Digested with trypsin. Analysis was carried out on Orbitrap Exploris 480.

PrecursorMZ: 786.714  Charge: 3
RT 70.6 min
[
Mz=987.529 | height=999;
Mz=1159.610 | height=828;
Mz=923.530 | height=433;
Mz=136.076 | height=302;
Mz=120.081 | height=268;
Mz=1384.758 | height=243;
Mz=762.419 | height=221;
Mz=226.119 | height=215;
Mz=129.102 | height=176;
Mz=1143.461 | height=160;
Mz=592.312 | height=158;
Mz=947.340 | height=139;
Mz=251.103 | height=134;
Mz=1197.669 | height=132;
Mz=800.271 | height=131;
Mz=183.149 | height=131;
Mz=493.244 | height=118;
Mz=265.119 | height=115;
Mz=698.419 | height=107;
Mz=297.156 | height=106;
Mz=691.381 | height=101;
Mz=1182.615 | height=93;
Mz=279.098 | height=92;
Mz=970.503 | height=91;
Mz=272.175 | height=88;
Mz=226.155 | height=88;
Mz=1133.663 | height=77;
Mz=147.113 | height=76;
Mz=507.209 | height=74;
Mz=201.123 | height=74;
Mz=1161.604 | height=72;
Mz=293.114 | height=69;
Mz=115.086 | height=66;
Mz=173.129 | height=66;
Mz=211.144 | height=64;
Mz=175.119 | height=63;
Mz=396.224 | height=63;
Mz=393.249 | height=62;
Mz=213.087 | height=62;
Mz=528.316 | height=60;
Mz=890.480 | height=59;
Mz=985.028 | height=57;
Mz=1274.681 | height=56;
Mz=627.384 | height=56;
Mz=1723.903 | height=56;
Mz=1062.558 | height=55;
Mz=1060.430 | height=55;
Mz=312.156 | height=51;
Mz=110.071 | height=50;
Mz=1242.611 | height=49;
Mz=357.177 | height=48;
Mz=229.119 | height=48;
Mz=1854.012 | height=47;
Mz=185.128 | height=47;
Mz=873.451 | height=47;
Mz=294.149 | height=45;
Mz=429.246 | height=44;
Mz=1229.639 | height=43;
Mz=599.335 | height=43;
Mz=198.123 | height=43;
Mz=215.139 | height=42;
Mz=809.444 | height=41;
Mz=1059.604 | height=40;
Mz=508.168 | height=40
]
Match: YEGGDYDFLTPLPQAVVAQM[Oxidation]K 0.99
PTMs: oxidation on M20; Calculated mass: 2357.1249 Da; Share of listed intensity explained: 64%; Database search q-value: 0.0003; Measured neutral mass: 2357.120 Da; Residues the ladder does not order: Y1-E2, G3-D7, P11-L12, A18-Q19
Ions assigned: 120.081 (F immonium), 129.102 (y1-18), 136.076 (Y immonium), 147.113 (y1), 183.149 (int(PL-28)), 198.123 (int(PQ-28)), 211.144 (int(PL)), 215.139 (int(LT)), 226.119 (int(PQ)), 265.119 (a2), 293.114 (b2), 294.149 (y2), 297.156 (int(PQA)), 396.224 (int(PQAV)), 429.246 (y4-64), 493.244 (y4), 528.316 (y5-64), 592.312 (y5), 599.335 (y11^2+), 627.384 (y6-64), 691.381 (y6), 698.419 (y7-64), 762.419 (y7), 800.271 (b7), 873.451 (y8-17), 890.480 (y8), 923.530 (y9-64), 947.340 (b8), 970.503 (y9-17), 987.529 (y9), 1060.430 (b9), 1133.663 (y11-64), 1143.461 (b10-18), 1197.669 (y11)
Likely interfering peptide: DYIDIQIDPKPPTNFLSEVR, charge 3, m/z 787.41; its peaks: 175.119 (y1), 279.098 (b2), 507.209 (b4), 1062.558 (y9), 1159.610 (y10), 1384.758 (y12), 1854.012 (y16)